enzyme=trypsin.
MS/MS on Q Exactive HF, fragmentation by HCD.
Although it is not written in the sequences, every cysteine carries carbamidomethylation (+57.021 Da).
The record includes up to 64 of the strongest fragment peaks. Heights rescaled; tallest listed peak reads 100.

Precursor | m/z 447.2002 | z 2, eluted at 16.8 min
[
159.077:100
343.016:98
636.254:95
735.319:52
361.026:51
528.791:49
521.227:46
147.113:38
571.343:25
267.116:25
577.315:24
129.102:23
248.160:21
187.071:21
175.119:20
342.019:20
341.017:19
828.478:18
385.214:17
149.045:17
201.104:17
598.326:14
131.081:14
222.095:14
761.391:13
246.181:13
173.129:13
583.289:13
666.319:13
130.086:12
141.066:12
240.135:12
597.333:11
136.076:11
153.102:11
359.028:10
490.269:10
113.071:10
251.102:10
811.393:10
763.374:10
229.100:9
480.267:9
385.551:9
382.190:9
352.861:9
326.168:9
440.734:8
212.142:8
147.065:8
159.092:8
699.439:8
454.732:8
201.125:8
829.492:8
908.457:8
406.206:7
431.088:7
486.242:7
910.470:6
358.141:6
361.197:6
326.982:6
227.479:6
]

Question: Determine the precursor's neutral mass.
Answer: Subtract 1.00728 from the m/z and multiply the result by 2: 892.386 Da.

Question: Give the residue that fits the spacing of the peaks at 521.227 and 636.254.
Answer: The distance between the peaks is 115.027, which fits the residue mass of aspartate (D), 115.027.

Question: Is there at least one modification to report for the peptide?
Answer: Nope.

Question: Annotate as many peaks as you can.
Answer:
y1 +R 175.119
y2 +W 361.197
y3 +C 521.227
y4 +D 636.254
y5 +V 735.319
b2 +GT 159.077
b2-H2O 141.066
b3-H2O 240.135
a2 131.081
Imm-W 159.092

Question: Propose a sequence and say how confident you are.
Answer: GTVDCWR
Chance of being right: 99%
Also possible: -

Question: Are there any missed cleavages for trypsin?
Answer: The peptide contains none.

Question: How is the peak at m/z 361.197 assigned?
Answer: m/z 361.197 is assigned as y2, that is, the last 2 residues (WR), charge 1+.